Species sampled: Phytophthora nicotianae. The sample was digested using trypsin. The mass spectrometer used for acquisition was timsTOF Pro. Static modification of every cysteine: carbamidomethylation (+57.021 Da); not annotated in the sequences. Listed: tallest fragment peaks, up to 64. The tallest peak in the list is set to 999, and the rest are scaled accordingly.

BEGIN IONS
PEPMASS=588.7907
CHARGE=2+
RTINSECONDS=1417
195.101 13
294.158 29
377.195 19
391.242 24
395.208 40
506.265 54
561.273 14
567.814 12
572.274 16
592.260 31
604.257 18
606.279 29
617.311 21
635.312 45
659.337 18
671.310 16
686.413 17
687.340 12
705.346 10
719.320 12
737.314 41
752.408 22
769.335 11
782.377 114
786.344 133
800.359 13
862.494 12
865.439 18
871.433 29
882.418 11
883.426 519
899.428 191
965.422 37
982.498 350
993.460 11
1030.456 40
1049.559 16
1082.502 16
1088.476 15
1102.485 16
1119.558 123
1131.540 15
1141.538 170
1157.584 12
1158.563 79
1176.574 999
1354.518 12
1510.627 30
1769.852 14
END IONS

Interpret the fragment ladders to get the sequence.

For the precursor at m/z 588.7907 in charge state 2+, the neutral mass is 1175.567 Da.

Stepping through the y ions from the C-terminus, beginning from water plus a proton (19.018):
y? 391.242: +372.224 = an unread stretch
y? 506.265: +115.023 = D
y? 635.312: +129.047 = E
y? 782.377: +147.065 = F
y? 883.426: +101.049 = T
y? 982.498: +99.072 = V
y? 1119.558: +137.060 = H
Difference between MH+ and the last y ion: 57.02 = G

b ladder, starting at 1.007 for a proton, read from the N-terminus:
b? 294.158: +293.151 = tentatively H + R, order unknown
b? 395.208: +101.050 = T
b? 671.310: +276.102 = tentatively E + F, order unknown
b? 786.344: +115.034 = D
b? 899.428: +113.084 = L/I
b? 1030.456: +131.028 = M
Mass difference, last b ion to MH+ minus H2O: 128.11 = K

Match: GHVTFEDLMK, calculated mass 1175.564 Da. Telling L from I takes more than these masses.

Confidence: secure, 99%
Fragment annotation:
- 294.158: b3
- 377.195: b4-H2O
- 391.242: y3
- 395.208: b4
- 506.265: y4
- 635.312: y5
- 671.310: b6
- 782.377: y6
- 786.344: b7
- 871.433: a8
- 883.426: y7
- 899.428: b8
- 982.498: y8
- 1030.456: b9
- 1119.558: y9
- 1176.574: parent